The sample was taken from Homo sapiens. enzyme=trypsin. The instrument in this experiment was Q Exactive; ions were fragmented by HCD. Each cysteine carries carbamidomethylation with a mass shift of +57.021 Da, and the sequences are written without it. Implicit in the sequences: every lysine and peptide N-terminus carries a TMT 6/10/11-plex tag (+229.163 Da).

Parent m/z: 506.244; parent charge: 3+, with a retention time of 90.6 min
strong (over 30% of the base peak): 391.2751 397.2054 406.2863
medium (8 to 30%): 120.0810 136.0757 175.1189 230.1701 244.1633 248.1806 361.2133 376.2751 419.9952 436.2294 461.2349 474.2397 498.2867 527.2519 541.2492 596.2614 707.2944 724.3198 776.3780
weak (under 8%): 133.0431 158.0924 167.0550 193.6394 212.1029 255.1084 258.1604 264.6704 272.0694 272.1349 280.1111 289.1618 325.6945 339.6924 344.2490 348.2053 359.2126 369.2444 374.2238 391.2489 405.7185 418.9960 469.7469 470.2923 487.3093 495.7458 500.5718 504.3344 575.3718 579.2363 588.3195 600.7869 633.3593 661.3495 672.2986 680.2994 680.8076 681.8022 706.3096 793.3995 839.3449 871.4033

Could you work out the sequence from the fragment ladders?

Charge 3+ and m/z 506.244 put the neutral mass of the precursor at 1515.710 Da.

The y ions, taken from the C-terminus, build up from water plus a proton (19.018):
y1 175.1189: +156.1011 = R
y2 289.1618: +114.0429 = N
y3 436.2294: +147.0676 = F
y4 596.2614: +160.0320 = C(+57.02)
y5 724.3198: +128.0584 = Q
y6 839.3449: +115.0251 = D
Delta (MH+ - last y): 677.37 = residues not identified by this step

That gives <gap 677.37>DQCFNR; these steps do not settle the rest.

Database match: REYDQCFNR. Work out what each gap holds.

Gap 677.37 -> [+229.1629]-REY (677.370)
Peptide mass: 1515.709 Da (calculated).

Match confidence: 0.99
Peaks accounted for: immonium F at 120.08, immonium C(cam) at 133.04, immonium Y at 136.08, y1-NH3+ at 158.09, y1+ at 175.12, b1++ at 193.64, whole tag at 230.17, b2++ at 258.16, y2-NH3+ at 272.13, y2+ at 289.16, b3++ at 339.69, b4++ at 397.21, y3+ at 436.23, b5++ at 461.23, b2-NH3+ at 498.29, precursor-NH3+++ at 500.57, b6++ at 541.25, y4-NH3+ at 579.24, y4+ at 596.26, b3-NH3+ at 661.35, y5-NH3+ at 707.29, y5+ at 724.32, b4-NH3+ at 776.38, b4+ at 793.40, y6+ at 839.34